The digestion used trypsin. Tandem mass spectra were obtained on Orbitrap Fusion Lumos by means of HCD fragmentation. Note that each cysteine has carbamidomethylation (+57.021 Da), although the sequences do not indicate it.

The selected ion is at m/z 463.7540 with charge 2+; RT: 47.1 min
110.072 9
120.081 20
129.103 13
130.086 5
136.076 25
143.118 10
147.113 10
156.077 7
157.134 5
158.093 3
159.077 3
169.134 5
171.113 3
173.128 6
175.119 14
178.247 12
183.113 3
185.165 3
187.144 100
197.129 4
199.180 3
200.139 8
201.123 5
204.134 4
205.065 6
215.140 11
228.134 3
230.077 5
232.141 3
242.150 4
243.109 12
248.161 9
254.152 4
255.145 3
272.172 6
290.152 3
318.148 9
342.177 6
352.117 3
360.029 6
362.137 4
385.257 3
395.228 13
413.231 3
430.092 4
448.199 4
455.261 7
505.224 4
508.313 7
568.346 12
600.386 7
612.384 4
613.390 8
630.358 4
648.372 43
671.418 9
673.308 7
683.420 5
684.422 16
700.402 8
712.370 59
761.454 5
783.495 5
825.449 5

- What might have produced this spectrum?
  TLGM(+15.99)IFTK
Posterior probability: 99%

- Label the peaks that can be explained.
  187.144: a2, 712.370: y6, 648.372: y6-CH4SO, 120.081: imm F, 129.103: y1-H2O, 395.228: y3, 215.140: b2, 143.118: int LG-CO, 147.113: y1, 318.148: int LGM(+15.99), 248.161: y2, 508.313: y4, 205.065: int GM(+15.99), 761.454: y7-CH4SO, 825.449: y7, 130.086: y1-NH3, 197.129: b2-H2O, 254.152: b3-H2O, 413.231: y7 2+, 171.113: int LG

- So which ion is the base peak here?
  The signal at m/z 187.144 is annotated a2: the first 2 residues (TL), charge 1+, minus CO.

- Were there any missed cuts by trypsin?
  Count: 0.